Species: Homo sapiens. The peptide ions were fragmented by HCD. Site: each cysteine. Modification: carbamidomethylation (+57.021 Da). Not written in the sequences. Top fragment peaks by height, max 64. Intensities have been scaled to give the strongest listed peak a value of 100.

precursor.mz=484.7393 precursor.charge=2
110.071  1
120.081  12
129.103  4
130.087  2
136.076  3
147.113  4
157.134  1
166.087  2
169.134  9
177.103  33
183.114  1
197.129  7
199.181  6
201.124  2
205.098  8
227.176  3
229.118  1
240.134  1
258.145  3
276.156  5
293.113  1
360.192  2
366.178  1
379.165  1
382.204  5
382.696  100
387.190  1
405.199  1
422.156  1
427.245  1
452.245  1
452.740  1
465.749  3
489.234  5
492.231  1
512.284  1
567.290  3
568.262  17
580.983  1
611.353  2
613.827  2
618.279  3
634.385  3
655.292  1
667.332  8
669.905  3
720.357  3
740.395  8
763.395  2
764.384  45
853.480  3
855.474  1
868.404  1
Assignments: y1 +K (147.113) | y2 +E (276.156) | y3 +Q(deam) (405.199) | y4 +Y (568.262) | y5 +V (667.332) | y6 +P (764.384) | y6++ (382.696) | b2 +GF (205.098) | y1-H2O (129.103) | y1-NH3 (130.087) | y2-H2O (258.145) | y3-H2O (387.190) | a2 (177.103) | PV-CO internal (169.134) | PV internal (197.129) | YQ(deam) internal (293.113) | PVY internal (360.192) | YQ(deam)E internal (422.156) | PVYQ(deam) internal (489.234) | PVYQ(deam)E internal (618.279) | immonium F (120.081) | immonium Y (136.076)
Putative IDs: {"GFPVYQ(deam)EK": "99%"}
Modifications: deamidation on Q6; Molecular formula: C46H65N9O14